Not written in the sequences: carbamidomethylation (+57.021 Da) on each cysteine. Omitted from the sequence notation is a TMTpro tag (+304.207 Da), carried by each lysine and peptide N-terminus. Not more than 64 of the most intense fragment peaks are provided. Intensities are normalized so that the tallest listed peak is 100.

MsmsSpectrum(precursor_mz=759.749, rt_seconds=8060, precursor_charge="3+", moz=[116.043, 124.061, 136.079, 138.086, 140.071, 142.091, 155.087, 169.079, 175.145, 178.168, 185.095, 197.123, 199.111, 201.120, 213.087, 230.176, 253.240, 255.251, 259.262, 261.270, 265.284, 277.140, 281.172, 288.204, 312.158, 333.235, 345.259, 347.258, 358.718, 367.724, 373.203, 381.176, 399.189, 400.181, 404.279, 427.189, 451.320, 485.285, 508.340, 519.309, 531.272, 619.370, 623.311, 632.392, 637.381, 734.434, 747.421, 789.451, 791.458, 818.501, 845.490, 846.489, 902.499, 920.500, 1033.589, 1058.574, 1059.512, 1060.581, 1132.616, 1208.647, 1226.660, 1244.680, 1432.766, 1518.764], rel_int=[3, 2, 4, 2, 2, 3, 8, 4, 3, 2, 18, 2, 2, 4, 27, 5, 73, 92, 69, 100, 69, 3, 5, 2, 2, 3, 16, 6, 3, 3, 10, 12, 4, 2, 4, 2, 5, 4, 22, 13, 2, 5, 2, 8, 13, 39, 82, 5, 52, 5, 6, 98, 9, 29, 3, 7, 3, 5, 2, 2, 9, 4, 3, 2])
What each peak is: y1 at 451.320; y2 at 508.340; y3 at 637.381; y4 at 734.434; y4^2 at 367.724; y5 at 791.458; y6 at 920.500; y7 at 1033.589; b1 at 404.279; b2 at 519.309; b3 at 632.392; b4 at 747.421; b5 at 846.489; b7 at 1058.574; b9 at 1244.680; y3-H2O at 619.370; y4-H2O^2 at 358.718; y6-H2O at 902.499; b9-H2O at 1226.660; int. PD at 213.087; int. DVP at 312.158; int. PDVS at 399.189
Matches: {"VDIDVPDVSIEGPEGK": "confident"}
Mods: only the fixed ones
Elemental formula: C88[13C]14H167N19[15N]4O34
Cleavages seen: 13 of 15
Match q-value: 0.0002
Organism: Cricetulus griseus
Precursor neutral mass: 2276.225 Da
Order not shown by the fragments: P6-D7, V8-S9

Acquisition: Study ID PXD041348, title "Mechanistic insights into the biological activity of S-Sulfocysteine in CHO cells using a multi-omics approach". Origin (species): Cricetulus griseus. Sample details: run type: fraction series; strain: CHO-K1 GS; material: cells; extract: tryptic peptides, high pH reversed-phase fraction; fraction: fraction 2. Peptides were produced with trypsin as the protease. For these measurements the instrument was timsTOF Pro.